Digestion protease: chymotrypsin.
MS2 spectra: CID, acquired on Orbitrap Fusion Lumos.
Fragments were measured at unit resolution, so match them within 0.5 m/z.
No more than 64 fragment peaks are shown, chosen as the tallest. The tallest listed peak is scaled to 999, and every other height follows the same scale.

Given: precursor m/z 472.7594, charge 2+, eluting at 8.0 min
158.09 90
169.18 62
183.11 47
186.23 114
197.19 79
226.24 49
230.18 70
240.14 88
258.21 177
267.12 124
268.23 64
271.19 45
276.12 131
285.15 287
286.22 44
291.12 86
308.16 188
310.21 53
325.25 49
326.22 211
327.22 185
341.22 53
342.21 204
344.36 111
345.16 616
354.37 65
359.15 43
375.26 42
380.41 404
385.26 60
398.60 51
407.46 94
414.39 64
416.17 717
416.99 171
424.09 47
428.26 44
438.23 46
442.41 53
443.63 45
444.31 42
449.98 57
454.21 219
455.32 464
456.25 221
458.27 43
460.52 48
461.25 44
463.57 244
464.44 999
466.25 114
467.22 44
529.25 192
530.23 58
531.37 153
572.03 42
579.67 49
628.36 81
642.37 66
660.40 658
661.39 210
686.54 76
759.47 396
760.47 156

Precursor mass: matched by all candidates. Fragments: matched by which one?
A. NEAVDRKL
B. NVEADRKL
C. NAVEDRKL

C, sequence NAVEDRKL. Matched b and y ions per candidate: 5 for A, 5 for B and 10 for C.

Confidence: secure
Fragment annotation:
y3 or y7++ 416.17
y5 660.40
y6++ 380.41
y6 759.47
b3 285.15
y5 iso1 661.39
b5 529.25
y6 iso1 760.47
y4 531.37
b3-H2O 267.12
b2 186.23
a2 158.09
y5-H2O 642.37
b2-NH3 169.18
b5 iso1 530.23